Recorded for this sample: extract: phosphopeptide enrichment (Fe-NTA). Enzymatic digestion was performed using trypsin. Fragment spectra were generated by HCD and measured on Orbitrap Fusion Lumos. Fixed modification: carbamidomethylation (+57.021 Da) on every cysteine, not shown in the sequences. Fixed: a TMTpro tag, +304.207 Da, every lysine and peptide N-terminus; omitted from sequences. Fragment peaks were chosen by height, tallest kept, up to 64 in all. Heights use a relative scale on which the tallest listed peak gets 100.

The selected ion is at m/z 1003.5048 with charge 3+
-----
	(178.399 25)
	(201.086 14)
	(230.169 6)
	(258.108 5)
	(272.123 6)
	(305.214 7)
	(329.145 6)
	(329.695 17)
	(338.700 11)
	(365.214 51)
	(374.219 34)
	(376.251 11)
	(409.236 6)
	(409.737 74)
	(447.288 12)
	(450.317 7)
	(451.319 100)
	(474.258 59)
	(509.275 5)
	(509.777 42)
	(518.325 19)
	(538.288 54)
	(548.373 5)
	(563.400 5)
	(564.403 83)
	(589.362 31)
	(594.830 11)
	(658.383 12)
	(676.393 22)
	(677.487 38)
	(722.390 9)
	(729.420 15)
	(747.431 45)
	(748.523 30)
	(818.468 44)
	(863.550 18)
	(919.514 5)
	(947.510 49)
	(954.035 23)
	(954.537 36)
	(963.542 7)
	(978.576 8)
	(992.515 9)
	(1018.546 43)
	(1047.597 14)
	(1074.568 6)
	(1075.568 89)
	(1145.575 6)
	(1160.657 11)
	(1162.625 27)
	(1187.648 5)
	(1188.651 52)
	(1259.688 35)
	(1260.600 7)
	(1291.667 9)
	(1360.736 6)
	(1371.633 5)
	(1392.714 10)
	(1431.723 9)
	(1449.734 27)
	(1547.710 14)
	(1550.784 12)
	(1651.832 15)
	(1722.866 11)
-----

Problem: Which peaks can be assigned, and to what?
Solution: 201.09 is int(AE), 258.11 is int(EAG), 272.12 is int(AAE), 305.21 is intact tag, 329.15 is int(AEAG), 376.25 is b1, 447.29 is b2, 451.32 is y1, 518.33 is b3, 564.40 is y2, 589.36 is b4, 658.38 is b5-18, 676.39 is b5, 677.49 is y3, 729.42 is b6-18, 747.43 is b6, 748.52 is y4, 818.47 is b7, 863.55 is y5, 919.51 is a8, 947.51 is b8, 978.58 is y6, 1018.55 is b9, 1047.60 is y7-98, 1075.57 is b10, 1145.58 is y7, 1160.66 is a11, 1162.63 is y8-98, 1188.65 is b11, 1259.69 is b12, 1260.60 is y8, 1291.67 is y9-98, 1360.74 is b13, 1371.63 is y9-18, 1392.71 is y10-98, 1449.73 is y11-98, 1547.71 is y11, 1550.78 is y12-98, 1651.83 is y13-98, 1722.87 is y14-98

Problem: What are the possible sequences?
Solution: AAAASAAEAGIATTGTEDS(+79.97)DDALLK (confidence 0.99)

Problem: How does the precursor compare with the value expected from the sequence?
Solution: The expected m/z is 1003.5034, making the error +1.4 ppm.